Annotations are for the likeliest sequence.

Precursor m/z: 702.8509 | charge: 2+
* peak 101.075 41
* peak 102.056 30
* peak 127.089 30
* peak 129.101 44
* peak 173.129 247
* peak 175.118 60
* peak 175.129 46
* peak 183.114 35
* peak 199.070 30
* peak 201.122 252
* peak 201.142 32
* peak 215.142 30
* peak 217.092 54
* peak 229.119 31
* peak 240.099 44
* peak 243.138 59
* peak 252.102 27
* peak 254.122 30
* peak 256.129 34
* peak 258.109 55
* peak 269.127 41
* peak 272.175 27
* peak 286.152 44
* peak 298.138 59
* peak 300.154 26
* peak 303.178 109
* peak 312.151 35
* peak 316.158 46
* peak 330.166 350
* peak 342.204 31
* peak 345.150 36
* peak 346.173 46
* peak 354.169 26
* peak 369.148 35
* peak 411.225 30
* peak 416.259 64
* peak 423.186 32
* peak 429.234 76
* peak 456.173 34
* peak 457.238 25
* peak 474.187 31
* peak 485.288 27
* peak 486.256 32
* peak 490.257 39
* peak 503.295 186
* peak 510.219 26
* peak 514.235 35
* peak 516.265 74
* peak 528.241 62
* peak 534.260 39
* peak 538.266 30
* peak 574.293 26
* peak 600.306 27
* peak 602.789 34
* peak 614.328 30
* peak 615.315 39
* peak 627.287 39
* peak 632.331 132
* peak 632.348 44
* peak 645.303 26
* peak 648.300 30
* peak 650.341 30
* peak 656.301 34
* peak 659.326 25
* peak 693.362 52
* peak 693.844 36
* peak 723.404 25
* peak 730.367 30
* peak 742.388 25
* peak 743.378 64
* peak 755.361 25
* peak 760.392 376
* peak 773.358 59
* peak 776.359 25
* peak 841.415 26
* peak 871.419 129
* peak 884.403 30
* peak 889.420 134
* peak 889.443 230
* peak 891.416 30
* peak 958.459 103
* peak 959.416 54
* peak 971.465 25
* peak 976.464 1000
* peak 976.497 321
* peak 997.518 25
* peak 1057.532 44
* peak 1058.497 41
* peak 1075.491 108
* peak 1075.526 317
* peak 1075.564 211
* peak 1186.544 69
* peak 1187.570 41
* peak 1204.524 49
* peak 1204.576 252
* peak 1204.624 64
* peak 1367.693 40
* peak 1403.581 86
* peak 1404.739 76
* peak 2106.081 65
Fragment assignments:
102.06  imm E
173.13  a2
175.12  y1
183.11  b2-H2O
201.12  b2
229.12  int EV
240.10  int EQ-H2O
258.11  int EQ
286.15  y2-NH3
303.18  y2
312.15  b3-H2O
330.17  b3
411.23  b4-H2O
416.26  y3
429.23  b4
485.29  y4-H2O
486.26  y4-NH3
503.30  y4
516.27  b5
538.27  y9 2+
602.79  y10 2+
614.33  y5-H2O
615.32  y5-NH3
627.29  b6-H2O
632.33  y5
645.30  b6
650.34  y11-H2O 2+
659.33  y11 2+
693.84  parent-H2O 2+
742.39  y6-H2O
743.38  y6-NH3
755.36  b7-H2O
760.39  y6
773.36  b7
871.42  y7-H2O
884.40  b8-H2O
889.44  y7
958.46  y8-H2O
976.46  y8
1057.53  y9-H2O
1058.50  y9-NH3
1075.53  y9
1186.54  y10-H2O
1187.57  y10-NH3
1204.58  y10
Peptide call: SLEVSEQESLQR - 0.99
Formula: C57H97N17O24 | Calculated monoisotopic mass: 1403.6892 Da | Precursor error: -1.4 ppm | Neutral mass: 1403.687 Da

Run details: The sample was taken from Taenia hydatigena. Enzyme: trypsin. Mass spectrometer: TripleTOF 5600.